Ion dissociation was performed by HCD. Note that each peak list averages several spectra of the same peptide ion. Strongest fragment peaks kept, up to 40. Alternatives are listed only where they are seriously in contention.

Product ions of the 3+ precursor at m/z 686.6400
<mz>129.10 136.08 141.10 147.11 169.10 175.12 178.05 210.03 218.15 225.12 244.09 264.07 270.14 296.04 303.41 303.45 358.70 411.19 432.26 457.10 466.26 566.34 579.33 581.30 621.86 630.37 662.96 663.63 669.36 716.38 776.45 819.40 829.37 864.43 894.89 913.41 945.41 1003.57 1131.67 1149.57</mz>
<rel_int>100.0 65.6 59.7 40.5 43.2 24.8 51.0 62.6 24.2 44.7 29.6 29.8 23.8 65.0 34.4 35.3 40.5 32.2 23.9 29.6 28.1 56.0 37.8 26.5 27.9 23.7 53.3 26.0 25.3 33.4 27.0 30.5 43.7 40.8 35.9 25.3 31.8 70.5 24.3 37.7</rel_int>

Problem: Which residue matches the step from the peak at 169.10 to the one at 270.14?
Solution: Taking the difference yields 101.04, in agreement with threonine (T), residue mass 101.05.

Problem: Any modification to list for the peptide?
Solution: Yep: oxidation on M7 and deamidation on N9.

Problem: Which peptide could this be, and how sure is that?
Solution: APTMGEM(+15.99)YN(+0.98)DSKHFSIGR
Certainty: high
Lower-ranked matches: none found

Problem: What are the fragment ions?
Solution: imm(Y) (136.08) | a2 (141.10) | y17+++ (662.96) | y14++ (829.37) | b2 (169.10) | y6++ (358.70) | y5 (579.33) | y15++ (894.89) | y6 (716.38) | y16++ (945.41) | y8++ (466.26) | y16-CH4SO++ (913.41) | y1 (175.12) | y4 (432.26) | b3 (270.14)